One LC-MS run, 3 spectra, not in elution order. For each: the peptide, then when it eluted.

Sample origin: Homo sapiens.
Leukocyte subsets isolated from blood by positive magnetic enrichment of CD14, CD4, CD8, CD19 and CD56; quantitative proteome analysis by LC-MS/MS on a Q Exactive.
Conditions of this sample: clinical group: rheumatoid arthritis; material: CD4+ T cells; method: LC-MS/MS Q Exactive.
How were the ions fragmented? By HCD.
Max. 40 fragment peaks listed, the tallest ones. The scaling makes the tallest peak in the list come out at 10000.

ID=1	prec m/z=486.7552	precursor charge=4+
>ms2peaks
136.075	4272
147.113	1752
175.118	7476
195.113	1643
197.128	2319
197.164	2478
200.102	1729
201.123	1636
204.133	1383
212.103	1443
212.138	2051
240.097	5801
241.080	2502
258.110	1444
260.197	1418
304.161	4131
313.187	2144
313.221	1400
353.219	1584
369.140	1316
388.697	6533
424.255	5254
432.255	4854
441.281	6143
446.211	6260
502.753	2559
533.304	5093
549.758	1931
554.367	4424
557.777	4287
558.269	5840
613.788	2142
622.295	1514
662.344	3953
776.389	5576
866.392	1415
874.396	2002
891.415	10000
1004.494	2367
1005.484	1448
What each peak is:
* 175.118 = y(1) +R
* 304.161 = y(2) +E
* 432.255 = y(3) +K
* 533.304 = y(4) +T
* 662.344 = y(5) +E
* 776.389 = y(6) +N
* 388.697 = y(6)^2+
* 891.415 = y(7) +D
* 446.211 = y(7)^2+
* 1004.494 = y(8) +L
* 502.753 = y(8)^2+
* 313.221 = b(3) +KIA
* 441.281 = b(4) +Q
* 554.367 = b(5) +L
* 874.396 = y(7)-NH3
* 557.777 = y(9)-H2O^2+
* 558.269 = y(9)-NH3^2+
* 622.295 = y(10)-H2O^2+
* 424.255 = b(4)-NH3
* 212.138 = b(4)-H2O^2+
* 200.102 = internal-AQ
* 240.097 = internal-EQ-H2O
* 258.110 = internal-EQ
* 313.187 = internal-IAQ
Possible identities:
#1 KIAQLEEQLDNETKER | very high
Recorded at 30.3 min

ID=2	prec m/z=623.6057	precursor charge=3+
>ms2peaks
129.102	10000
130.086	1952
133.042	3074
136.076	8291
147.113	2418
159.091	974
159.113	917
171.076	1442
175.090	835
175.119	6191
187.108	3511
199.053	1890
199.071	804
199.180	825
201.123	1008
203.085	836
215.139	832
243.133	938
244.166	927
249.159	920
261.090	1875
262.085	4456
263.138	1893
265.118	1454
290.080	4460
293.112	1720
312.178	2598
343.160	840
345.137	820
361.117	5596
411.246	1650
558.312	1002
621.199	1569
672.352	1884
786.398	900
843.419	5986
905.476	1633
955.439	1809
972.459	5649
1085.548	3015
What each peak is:
* 175.119 = y(1) +R
* 312.178 = y(2) +H
* 411.246 = y(3) +V
* 558.312 = y(4) +F
* 672.352 = y(5) +N
* 786.398 = y(6) +N
* 843.419 = y(7) +G
* 972.459 = y(8) +E
* 1085.548 = y(9) +L
* 290.080 = b(2) +C(cam)E
* 361.117 = b(3) +A
* 621.199 = b(5) +ME
* 955.439 = y(8)-NH3
* 133.042 = a(1)
* 262.085 = a(2)
* 175.090 = internal-AM-CO
* 203.085 = internal-AM
* 215.139 = internal-LE-CO
* 243.133 = internal-LE
* 261.090 = internal-ME
* 265.118 = internal-EY-CO
* 293.112 = internal-EY
* 136.076 = imm. Y
Possible identities:
#1 C(cam)EAMEYLEGNNFVHR | very high
Recorded at 54.5 min

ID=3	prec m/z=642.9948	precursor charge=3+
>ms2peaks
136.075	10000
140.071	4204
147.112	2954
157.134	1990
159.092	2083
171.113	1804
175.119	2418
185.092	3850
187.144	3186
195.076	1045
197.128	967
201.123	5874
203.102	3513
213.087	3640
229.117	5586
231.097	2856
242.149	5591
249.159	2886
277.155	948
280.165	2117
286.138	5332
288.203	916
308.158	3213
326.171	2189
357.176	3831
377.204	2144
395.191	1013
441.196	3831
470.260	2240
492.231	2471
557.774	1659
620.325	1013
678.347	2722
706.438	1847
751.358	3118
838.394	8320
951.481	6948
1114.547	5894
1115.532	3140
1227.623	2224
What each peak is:
* 147.112 = y(1) +K
* 377.204 = y(3) +TE
* 492.231 = y(4) +D
* 620.325 = y(5) +K
* 751.358 = y(6) +M
* 838.394 = y(7) +S
* 951.481 = y(8) +L
* 1114.547 = y(9) +Y
* 557.774 = y(9)^2+
* 1227.623 = y(10) +L
* 678.347 = y(12)^2+ +GA
* 231.097 = b(2) +ET
* 213.087 = b(2)-H2O
* 326.171 = b(3)-H2O
* 441.196 = b(4)-H2O
* 203.102 = a(2)
* 171.113 = internal-LG
* 201.123 = internal-LS
* 229.117 = internal-ID
* 242.149 = internal-LGA
* 249.159 = internal-LY-CO
* 277.155 = internal-LY
* 286.138 = internal-DLG
* 357.176 = internal-DLGA
* 136.075 = imm. Y
Possible identities:
#1 ETIDLGALYLSMKDTEK | very high
Recorded at 77.2 min